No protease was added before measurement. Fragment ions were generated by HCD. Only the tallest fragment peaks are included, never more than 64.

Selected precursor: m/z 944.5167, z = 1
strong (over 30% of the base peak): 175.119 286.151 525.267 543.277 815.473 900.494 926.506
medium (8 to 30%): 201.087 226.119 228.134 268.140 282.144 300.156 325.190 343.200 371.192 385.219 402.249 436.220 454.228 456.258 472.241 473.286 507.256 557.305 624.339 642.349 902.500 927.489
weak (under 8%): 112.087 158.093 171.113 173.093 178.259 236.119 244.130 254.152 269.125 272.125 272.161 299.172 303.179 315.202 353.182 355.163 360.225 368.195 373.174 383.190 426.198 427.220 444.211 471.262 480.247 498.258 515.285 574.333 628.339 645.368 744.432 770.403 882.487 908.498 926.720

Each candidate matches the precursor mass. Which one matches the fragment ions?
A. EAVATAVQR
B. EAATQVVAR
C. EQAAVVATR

A

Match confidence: high
What each peak is:
175.119: y1
303.179: y2
402.249: y3
473.286: y4
574.333: y5
645.368: y6
744.432: y7
815.473: y8
201.087: b2
300.156: b3
371.192: b4
472.241: b5
543.277: b6
642.349: b7
770.403: b8
456.258: y4-NH3
557.305: y5-NH3
628.339: y6-NH3
353.182: b4-H2O
454.228: b5-H2O
525.267: b6-H2O
624.339: b7-H2O
173.093: a2
272.161: a3
343.200: a4
515.285: a6
926.506: precursor-H2O
927.489: precursor-NH3
171.113: int AV
226.119: int ATA-H2O
228.134: int VQ
244.130: int ATA
299.172: int AVQ
112.087: immonium R-NH3